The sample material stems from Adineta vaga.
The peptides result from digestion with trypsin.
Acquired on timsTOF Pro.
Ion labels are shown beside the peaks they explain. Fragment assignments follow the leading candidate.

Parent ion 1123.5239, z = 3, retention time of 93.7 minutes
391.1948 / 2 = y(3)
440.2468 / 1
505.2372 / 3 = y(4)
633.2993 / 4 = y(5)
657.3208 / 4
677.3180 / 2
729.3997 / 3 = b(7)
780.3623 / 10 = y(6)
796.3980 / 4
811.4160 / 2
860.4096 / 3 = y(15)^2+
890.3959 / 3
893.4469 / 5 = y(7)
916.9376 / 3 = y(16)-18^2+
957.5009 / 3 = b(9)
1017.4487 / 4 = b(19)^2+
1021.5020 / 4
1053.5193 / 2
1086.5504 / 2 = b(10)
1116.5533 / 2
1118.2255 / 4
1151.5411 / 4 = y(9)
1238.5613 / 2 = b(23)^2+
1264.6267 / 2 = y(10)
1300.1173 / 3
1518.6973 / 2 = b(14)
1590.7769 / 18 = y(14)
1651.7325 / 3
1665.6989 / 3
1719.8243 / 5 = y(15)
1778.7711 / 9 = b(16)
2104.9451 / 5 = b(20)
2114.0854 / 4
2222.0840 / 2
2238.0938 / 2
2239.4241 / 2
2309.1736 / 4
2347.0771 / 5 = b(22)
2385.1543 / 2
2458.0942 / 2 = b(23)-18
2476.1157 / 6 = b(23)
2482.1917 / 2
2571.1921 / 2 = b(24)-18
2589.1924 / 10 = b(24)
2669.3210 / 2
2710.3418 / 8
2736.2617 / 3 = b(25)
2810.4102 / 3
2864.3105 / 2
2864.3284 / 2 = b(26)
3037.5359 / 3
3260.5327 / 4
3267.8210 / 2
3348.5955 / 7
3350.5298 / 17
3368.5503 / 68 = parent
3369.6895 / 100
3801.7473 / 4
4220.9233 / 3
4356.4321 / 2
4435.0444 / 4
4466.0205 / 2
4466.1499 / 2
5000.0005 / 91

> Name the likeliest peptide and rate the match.
KMAVDALDIEESSEMEPSAALEEIFQNSER (firm, 99%)